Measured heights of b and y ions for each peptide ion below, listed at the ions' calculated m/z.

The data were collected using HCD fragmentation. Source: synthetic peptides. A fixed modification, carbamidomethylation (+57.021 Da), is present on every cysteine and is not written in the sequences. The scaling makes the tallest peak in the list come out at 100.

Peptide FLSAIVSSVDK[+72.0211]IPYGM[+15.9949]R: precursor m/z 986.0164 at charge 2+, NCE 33
1. 175.119: 30 <y1>
2. 261.160: 32 <b2>
3. 348.192: 26 <b3>
4. 379.176: 9 <y3>
5. 419.229: 47 <b4>
6. 532.313: 25 <b5>
7. 542.239: 18 <y4>
8. 639.292: 100 <y5>
9. 752.376: 20 <y6>
10. 952.492: 25 <y7>
11. 1067.519: 23 <y8>
12. 1166.587: 11 <y9>
13. 1253.620: 22 <y10>
14. 1340.651: 52 <y11>
15. 1439.720: 31 <y12>
16. 1552.804: 8 <y13>

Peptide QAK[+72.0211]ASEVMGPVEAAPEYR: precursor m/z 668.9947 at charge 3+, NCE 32
1. 175.119: 100 <y1>
2. 200.103: 14 <b2>
3. 282.642: 2 <y4^2>
4. 338.182: 9 <y2>
5. 393.703: 14 <b7^2>
6. 471.256: 5 <b4>
7. 516.261: 21 <y9^2>
8. 536.261: 3 <b10^2>
9. 558.288: 19 <b5>
10. 564.278: 44 <y4>
11. 610.292: 3 <y11^2>
12. 635.315: 14 <y5>
13. 687.331: 2 <b6>
14. 706.352: 36 <y6>
15. 786.399: 16 <b7>
16. 834.401: 5 <b16^2>
17. 835.394: 76 <y7>
18. 903.441: 10 <y16^2>
19. 917.440: 6 <b8>
20. 934.463: 18 <y8>
21. 974.461: 29 <b9>
22. 1031.516: 23 <y9>
23. 1299.625: 4 <b12>
24. 1370.662: 11 <b13>

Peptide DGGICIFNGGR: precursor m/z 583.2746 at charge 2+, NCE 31
1. 173.056: 6 <b2>
2. 175.119: 100 <y1>
3. 230.077: 46 <b3>
4. 232.140: 1 <y2>
5. 289.162: 6 <y3>
6. 332.182: 1 <y6^2>
7. 343.161: 20 <b4>
8. 403.205: 20 <y4>
9. 412.198: 24 <y7^2>
10. 497.250: 5 <y9^2>
11. 503.192: 9 <b5>
12. 550.273: 47 <y5>
13. 663.357: 31 <y6>
14. 823.388: 93 <y7>
15. 993.493: 2 <y9>

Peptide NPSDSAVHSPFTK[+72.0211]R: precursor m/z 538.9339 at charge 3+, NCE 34
1. 175.119: 29 <y1>
2. 212.103: 9 <b2>
3. 238.645: 1 <y3^2>
4. 360.706: 15 <y5^2>
5. 375.235: 15 <y2>
6. 404.222: 4 <y6^2>
7. 404.683: 2 <b8^2>
8. 472.751: 20 <y7^2>
9. 476.283: 19 <y3>
10. 522.285: 5 <y8^2>
11. 557.804: 6 <y9^2>
12. 572.231: 2 <b6>
13. 601.320: 13 <y10^2>
14. 623.351: 14 <y4>
15. 658.833: 5 <y11^2>
16. 702.349: 19 <y12^2>
17. 720.404: 88 <y5>
18. 750.876: 2 <y13^2>
19. 807.436: 100 <y6>
20. 944.495: 23 <y7>
21. 1043.563: 3 <y8>

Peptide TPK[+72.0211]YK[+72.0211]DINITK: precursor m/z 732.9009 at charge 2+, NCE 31
1. 147.113: 100 <y1>
2. 199.108: 18 <b2>
3. 248.160: 69 <y2>
4. 352.203: 4 <y6^2>
5. 399.224: 47 <b3>
6. 439.219: 9 <b6^2>
7. 475.287: 16 <y4>
8. 562.287: 31 <b4>
9. 588.372: 37 <y5>
10. 609.324: 2 <b9^2>
11. 633.851: 29 <y9^2>
12. 659.848: 4 <b10^2>
13. 682.377: 90 <y10^2>
14. 703.398: 22 <y6>
15. 762.403: 5 <b5>
16. 877.430: 2 <b6>
17. 903.515: 47 <y7>
18. 990.514: 5 <b7>
19. 1066.578: 53 <y8>
20. 1104.557: 13 <b8>
21. 1217.641: 2 <b9>
22. 1266.694: 27 <y9>
23. 1363.747: 1 <y10>

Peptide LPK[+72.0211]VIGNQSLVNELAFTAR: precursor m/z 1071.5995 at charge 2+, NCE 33
1. 175.119: 12 <y1>
2. 211.144: 6 <b2>
3. 246.156: 5 <y2>
4. 347.204: 8 <y3>
5. 411.260: 100 <b3>
6. 494.272: 12 <y4>
7. 510.329: 73 <b4>
8. 565.309: 15 <y5>
9. 623.413: 13 <b5>
10. 678.393: 12 <y6>
11. 680.434: 3 <b6>
12. 794.477: 3 <b7>
13. 807.436: 7 <y7>
14. 921.479: 26 <y8>
15. 1009.568: 2 <b9>
16. 1015.057: 8 <y18^2>
17. 1020.547: 20 <y9>
18. 1133.631: 13 <y10>
19. 1220.663: 37 <y11>
20. 1348.722: 19 <y12>
21. 1462.765: 19 <y13>
22. 1519.786: 95 <y14>
23. 1632.870: 62 <y15>
24. 1731.939: 24 <y16>
25. 1932.055: 7 <y17>

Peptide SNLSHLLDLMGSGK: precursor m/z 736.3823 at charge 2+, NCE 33
1. 147.113: 100 <y1>
2. 202.082: 51 <b2>
3. 204.134: 13 <y2>
4. 291.166: 10 <y3>
5. 315.166: 8 <b3>
6. 348.188: 23 <y4>
7. 402.198: 15 <b4>
8. 591.303: 49 <b11^2>
9. 592.312: 13 <y6>
10. 765.425: 6 <b7>
11. 993.536: 5 <b9>

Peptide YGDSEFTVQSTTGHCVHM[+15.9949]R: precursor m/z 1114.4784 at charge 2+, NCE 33
1. 175.119: 53 <y1>
2. 322.154: 31 <y2>
3. 336.119: 99 <b3>
4. 423.151: 24 <b4>
5. 459.213: 59 <y3>
6. 552.194: 59 <b5>
7. 1114.469: 100 <b10>

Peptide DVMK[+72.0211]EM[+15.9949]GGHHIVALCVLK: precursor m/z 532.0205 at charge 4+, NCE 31
1. 147.113: 91 <y1>
2. 180.136: 4 <y3^2>
3. 215.103: 100 <b2>
4. 260.197: 54 <y2>
5. 346.143: 17 <b3>
6. 359.265: 15 <y3>
7. 397.234: 4 <y10^3>
8. 401.746: 6 <y7^2>
9. 404.171: 15 <b10^3>
10. 527.274: 9 <y14^3>
11. 546.259: 1 <b4>
12. 632.380: 1 <y5>
13. 652.369: 17 <y12^2>
14. 660.323: 23 <b17^3>
15. 662.295: 3 <b11^2>
16. 703.417: 4 <y6>
17. 711.829: 6 <b12^2>
18. 747.347: 5 <b13^2>
19. 989.981: 3 <b17^2>
20. 1210.498: 2 <b10>

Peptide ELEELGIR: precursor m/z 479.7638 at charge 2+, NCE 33
1. 175.119: 18 <y1>
2. 243.134: 13 <b2>
3. 288.203: 100 <y2>
4. 345.224: 1 <y3>
5. 372.177: 10 <b3>
6. 501.219: 1 <b4>
7. 716.394: 2 <y6>